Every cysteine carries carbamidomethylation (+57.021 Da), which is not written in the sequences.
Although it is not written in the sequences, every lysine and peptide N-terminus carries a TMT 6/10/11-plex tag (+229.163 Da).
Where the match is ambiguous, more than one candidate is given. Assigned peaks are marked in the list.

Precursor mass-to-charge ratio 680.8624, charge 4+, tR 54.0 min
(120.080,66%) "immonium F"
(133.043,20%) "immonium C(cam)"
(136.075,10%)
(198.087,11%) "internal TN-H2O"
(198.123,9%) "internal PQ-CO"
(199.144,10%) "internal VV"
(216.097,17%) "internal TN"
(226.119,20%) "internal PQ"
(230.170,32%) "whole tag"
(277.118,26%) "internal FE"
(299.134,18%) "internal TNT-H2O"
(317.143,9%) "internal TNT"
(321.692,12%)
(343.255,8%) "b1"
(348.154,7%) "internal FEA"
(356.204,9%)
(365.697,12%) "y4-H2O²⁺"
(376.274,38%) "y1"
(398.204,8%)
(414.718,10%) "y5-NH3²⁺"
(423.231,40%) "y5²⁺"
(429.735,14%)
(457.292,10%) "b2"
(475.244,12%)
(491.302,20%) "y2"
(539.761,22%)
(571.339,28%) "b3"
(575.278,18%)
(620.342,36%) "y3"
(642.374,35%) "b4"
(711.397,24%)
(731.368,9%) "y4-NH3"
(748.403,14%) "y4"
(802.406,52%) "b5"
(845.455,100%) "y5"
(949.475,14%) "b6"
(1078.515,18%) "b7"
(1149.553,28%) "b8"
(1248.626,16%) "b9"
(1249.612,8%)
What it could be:
1. INNACFEAVVVTNTIPQEDK [99%]
Mods: only the fixed ones | Chemical formula: C113[13C]8H196N28[15N]2O38S | Monoisotopic mass: 2719.4257 Da | Explained intensity: 84% | Bond coverage: 14 of 19 | Source protein: Ribose-phosphate pyrophosphokinase 1 (PRPS1, P60891) | Residues: 261-280 | Species: Homo sapiens

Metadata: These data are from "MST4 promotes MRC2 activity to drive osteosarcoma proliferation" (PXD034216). Species sampled: Homo sapiens. The sample: strain: SaOS-2; material: osteosarcoma cells; tmt mix: MST4 overexpression and empty vector control, three replicates each. The protein sample was treated with trypsin for digestion. Spectra were acquired by HCD fragmentation; the instrument was Orbitrap Fusion.